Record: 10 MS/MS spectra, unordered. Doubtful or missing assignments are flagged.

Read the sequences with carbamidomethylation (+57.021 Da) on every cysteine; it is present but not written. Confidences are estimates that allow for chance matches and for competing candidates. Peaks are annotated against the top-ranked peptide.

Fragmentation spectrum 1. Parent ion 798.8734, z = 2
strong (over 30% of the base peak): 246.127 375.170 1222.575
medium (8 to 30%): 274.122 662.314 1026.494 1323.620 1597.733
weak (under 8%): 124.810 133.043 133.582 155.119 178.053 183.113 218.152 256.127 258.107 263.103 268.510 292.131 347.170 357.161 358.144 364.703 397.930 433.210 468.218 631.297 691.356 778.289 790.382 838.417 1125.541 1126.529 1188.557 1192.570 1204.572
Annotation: 218.152 = y2, 691.356 = y6, 838.417 = y7, 1125.541 = y10, 1222.575 = y11, 1323.620 = y12, 662.314 = y12++, 274.122 = b2, 375.170 = b3, 1204.572 = y11-H2O, 357.161 = b3-H2O, 133.043 = a1, 246.127 = a2, 347.170 = a3, 256.127 = int. TPG
ID: CITPGTEFMDNLAK, 0.90
Backbone bonds with an ion: 6 of 13
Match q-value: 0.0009
Neutral mass: 1595.732 Da
Order not shown by the fragments: C1-I2, G5-E7, M9-L12, A13-K14

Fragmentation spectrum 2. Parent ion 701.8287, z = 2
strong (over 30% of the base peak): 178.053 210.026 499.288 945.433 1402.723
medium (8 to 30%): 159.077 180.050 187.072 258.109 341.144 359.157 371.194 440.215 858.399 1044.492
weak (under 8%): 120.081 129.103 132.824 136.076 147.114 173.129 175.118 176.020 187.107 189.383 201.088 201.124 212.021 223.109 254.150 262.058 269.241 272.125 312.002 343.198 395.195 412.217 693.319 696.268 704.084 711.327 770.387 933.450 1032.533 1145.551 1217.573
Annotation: 147.114 = y1, 499.288 = y5, 711.327 = y7, 858.399 = y8, 945.433 = y9, 1044.492 = y10, 1145.551 = y11, 187.072 = b2, 258.109 = b3, 359.157 = b4, 129.103 = y1-H2O, 201.124 = y2-NH3, 341.144 = b4-H2O, 440.215 = b5-H2O, 159.077 = a2, 693.319 = p-NH3++, 187.107 = int. VS, 201.088 = int. EA, 120.081 = imm F
ID: GEATVSFD[Dehydrated]DPPSAK, 0.45; GEATVSFDD[Dehydrated]PPSAK, 0.45
Neutral mass: 1401.643 Da

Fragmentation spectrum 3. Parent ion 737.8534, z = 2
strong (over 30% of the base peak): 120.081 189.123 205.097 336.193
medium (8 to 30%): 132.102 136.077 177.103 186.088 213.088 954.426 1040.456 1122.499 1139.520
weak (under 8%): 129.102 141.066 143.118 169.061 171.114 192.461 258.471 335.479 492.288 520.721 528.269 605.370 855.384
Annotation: 132.102 = y1, 189.123 = y2, 336.193 = y3, 492.288 = y5, 605.370 = y6, 186.088 = b2, 1040.456 = b10, 1139.520 = b11, 171.114 = y2-H2O, 169.061 = b2-NH3, 1122.499 = b11-NH3, 177.103 = int. FG-CO, 205.097 = int. FG, 213.088 = int. PD, 120.081 = imm F
ID: ANPDPNTCLGVFGL, 0.99
Backbone bonds with an ion: 7 of 13
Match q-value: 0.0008
Neutral mass: 1473.692 Da
Order not shown by the fragments: A1-N2, P3-C8

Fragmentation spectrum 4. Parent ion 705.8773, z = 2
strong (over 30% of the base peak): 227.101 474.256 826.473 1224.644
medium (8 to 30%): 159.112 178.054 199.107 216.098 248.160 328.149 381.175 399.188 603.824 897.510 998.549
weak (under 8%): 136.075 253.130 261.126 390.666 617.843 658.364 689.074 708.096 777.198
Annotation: 248.160 = y2, 474.256 = y4, 826.473 = y8, 897.510 = y9, 998.549 = y10, 1224.644 = y12, 603.824 = y12-H2O++, 159.112 = a2, 199.107 = int. PE-CO, 227.101 = int. PE, 328.149 = int. PET, 399.188 = int. PETA
ID: SVPETAPAAIPETK, 0.90
Backbone bonds with an ion: 6 of 13
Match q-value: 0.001
Neutral mass: 1409.740 Da
Order not shown by the fragments: S1-V2, P3-E4, P7-I10, P11-E12, T13-K14

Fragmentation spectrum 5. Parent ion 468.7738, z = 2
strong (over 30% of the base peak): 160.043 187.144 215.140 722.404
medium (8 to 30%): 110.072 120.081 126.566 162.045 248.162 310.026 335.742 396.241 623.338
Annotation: 248.162 = y2, 623.338 = y5, 722.404 = y6, 215.140 = b2, 187.144 = a2, 120.081 = imm F
ID: TLVFVETK, 0.35; TIVFVETK, 0.35
Neutral mass: 935.533 Da

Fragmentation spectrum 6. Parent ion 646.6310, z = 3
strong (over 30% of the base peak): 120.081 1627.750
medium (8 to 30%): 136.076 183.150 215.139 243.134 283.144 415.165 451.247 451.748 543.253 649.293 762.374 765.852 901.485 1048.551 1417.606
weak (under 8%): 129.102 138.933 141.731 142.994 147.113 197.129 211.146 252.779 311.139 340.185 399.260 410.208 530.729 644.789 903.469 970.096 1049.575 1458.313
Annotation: 147.113 = y1, 530.729 = y9++, 644.789 = y11++, 1417.606 = y12, 765.852 = y13++, 1627.750 = y14, 543.253 = y14+++, 311.139 = b2, 129.102 = y1-H2O, 283.144 = a2, 183.150 = int. PL-CO, 211.146 = int. PL, 215.139 = int. LE-CO, 243.134 = int. LE, 340.185 = int. PLE, 120.081 = imm F, 136.076 = imm Y
ID: FYPLEIDYGQDEEAVK, carrying a sodium ion in place of a proton (+21.982 Da) at an undetermined site, 0.40
Neutral mass: 1936.871 Da

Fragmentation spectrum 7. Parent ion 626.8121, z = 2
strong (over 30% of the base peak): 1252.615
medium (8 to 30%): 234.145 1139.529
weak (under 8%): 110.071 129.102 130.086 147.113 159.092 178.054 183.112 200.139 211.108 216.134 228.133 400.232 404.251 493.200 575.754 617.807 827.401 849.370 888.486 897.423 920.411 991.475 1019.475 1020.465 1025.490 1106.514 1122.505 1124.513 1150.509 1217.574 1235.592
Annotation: 147.113 = y1, 234.145 = y2, 404.251 = y4, 897.423 = y8, 1025.490 = y9, 1139.529 = y10, 228.133 = b2, 849.370 = b7, 920.411 = b8, 1019.475 = b9, 1106.514 = b10, 129.102 = y1-H2O, 130.086 = y1-NH3, 216.134 = y2-H2O, 1122.505 = y10-NH3, 211.108 = b2-NH3, 200.139 = a2, 991.475 = a9, 617.807 = p-H2O++, 1252.615 = p
ID: LNQDQLDAVSK plus a sodium ion in place of a proton (+21.982 Da), site not determined, 0.90
Neutral mass: 1251.610 Da

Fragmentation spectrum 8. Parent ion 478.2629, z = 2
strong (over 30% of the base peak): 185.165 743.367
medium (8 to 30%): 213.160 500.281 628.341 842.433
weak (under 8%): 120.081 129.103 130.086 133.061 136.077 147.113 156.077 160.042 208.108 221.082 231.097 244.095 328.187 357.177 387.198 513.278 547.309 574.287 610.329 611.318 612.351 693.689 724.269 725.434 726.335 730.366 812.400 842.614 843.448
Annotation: 231.097 = y2, 387.198 = y3, 500.281 = y4, 628.341 = y5, 743.367 = y6, 842.433 = y7, 213.160 = b2, 328.187 = b3, 725.434 = b6, 610.329 = y5-H2O, 611.318 = y5-NH3, 726.335 = y6-NH3, 185.165 = a2, 244.095 = int. DQ, 357.177 = int. DQI, 513.278 = int. DQIR
ID: IVDQIRPD, 0.99
Backbone bonds with an ion: 6 of 7
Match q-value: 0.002
Neutral mass: 954.511 Da
Order not shown by the fragments: P7-D8

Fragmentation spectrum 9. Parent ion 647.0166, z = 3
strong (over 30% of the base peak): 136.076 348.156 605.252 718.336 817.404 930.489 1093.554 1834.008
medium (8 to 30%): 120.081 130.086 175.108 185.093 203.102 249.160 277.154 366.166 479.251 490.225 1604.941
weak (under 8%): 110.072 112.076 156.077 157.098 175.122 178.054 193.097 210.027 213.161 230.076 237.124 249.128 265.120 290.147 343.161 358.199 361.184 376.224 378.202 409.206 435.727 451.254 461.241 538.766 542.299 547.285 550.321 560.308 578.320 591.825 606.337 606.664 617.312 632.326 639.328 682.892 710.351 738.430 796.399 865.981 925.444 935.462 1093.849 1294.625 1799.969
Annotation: 175.122 = y1, 290.147 = y2, 361.184 = y3, 490.225 = y4, 605.252 = y5, 718.336 = y6, 817.404 = y7, 409.206 = y7++, 930.489 = y8, 1093.554 = y9, 547.285 = y9++, 538.766 = y9-NH3++, 639.328 = y11-H2O++, 175.108 = int. TT-CO, 185.093 = int. TT-H2O, 203.102 = int. TT, 213.161 = int. LV, 237.124 = int. TY-CO, 249.160 = int. YL-CO, 265.120 = int. TY, 277.154 = int. YL, 348.156 = int. TTY-H2O, 366.166 = int. TTY, 376.224 = int. YLV, 378.202 = int. TYL, 479.251 = int. TTYL, 136.076 = imm Y
ID: TNLRRTTYLVLDEADR at M+3, 0.99
Backbone bonds with an ion: 9 of 15
Neutral mass: 1938.028 Da (M+3 peak)
Order not shown by the fragments: T1-T7

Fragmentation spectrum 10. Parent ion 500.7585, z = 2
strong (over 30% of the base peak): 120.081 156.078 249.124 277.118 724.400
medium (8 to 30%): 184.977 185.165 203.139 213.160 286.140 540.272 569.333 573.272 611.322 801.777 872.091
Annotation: 156.078 = y1, 540.272 = y5, 611.322 = y6, 724.400 = y7, 277.118 = b2, 249.124 = a2, 286.140 = int. AVD, 120.081 = imm F
ID: FELAVDAVH, 0.99
Backbone bonds with an ion: 4 of 8
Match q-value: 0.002
Neutral mass: 999.502 Da
Order not shown by the fragments: F1-E2, V5-V8

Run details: Sample organism: Homo sapiens. The peptides come from proteins digested with trypsin. Measurements were performed with LTQ Orbitrap Elite as the instrument. These are deconvoluted peaks, so an ion of higher charge, the precursor included, can appear at its 1+ m/z.